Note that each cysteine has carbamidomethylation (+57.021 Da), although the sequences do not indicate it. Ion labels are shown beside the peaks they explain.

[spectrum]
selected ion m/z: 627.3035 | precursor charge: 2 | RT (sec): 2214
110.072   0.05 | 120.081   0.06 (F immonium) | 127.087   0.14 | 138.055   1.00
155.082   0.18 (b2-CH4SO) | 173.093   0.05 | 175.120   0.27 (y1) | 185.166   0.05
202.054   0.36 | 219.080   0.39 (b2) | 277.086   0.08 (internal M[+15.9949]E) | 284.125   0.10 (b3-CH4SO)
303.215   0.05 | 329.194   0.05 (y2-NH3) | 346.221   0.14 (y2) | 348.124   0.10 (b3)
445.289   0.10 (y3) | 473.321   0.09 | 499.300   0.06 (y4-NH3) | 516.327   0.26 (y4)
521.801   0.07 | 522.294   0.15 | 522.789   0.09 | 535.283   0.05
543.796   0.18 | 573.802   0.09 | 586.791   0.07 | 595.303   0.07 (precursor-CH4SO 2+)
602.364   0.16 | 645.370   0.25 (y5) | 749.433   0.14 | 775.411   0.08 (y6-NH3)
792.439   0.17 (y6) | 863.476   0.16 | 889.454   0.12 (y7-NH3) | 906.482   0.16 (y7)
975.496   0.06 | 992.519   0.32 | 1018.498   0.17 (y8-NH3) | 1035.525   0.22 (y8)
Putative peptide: AM[+15.9949]ENFEAVK[+43.0058]R - probable, 90%
Theoretical neutral mass: 1252.5870 Da | Precursor mass error: +4.3 ppm | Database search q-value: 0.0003

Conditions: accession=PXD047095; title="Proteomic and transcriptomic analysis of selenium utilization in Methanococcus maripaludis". Organism: Methanococcus maripaludis. Peptides were produced with trypsin as the protease. Data were collected with HCD fragmentation on Q Exactive.